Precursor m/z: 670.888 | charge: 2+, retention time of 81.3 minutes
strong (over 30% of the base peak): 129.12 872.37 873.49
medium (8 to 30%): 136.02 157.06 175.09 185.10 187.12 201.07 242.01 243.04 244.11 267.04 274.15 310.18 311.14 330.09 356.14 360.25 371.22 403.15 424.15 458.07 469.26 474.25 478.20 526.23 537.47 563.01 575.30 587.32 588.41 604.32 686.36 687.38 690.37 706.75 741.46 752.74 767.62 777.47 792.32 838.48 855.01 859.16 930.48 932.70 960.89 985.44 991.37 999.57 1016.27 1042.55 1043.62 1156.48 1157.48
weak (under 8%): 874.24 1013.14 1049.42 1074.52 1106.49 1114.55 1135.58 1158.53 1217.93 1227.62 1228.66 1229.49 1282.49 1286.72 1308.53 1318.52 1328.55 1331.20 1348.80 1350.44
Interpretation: IANGIWVLAEVR
Assignment confidence: near certain, 99%
Modified residues: none
Chemical formula: C62H101N17O16
Bonds covered: 11 of 11
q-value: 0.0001
Observed mass: 1339.761 Da
Residues the ladder does not order: none
Matched peaks:
872.37 → y_7
873.49 → y_7 isotope
686.36 → y_6
185.10 → b_2
157.06 → a_2 or y_1-H2O
175.09 → y_1
1042.55 → y_9
356.14 → b_4
587.32 → y_5
474.25 → y_4
687.38 → y_6 isotope
274.15 → y_2
403.15 → y_3
1156.48 → y_10
985.44 → y_8
469.26 → b_5
1043.62 → y_9 isotope
1227.62 → y_11
1049.42 → b_10-H2O
1228.66 → y_11 isotope

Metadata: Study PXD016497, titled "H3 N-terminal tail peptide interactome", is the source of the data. The sample was sourced from Xenopus laevis. Conditions of this sample: material: egg extract; extract: biotinylated H3.3 N-terminal tail peptide pull-down, streptavidin beads. Proteins were cut into peptides with trypsin. Note that the data were acquired on Orbitrap Fusion with HCD fragmentation. Fragment tolerance: 0.5 m/z.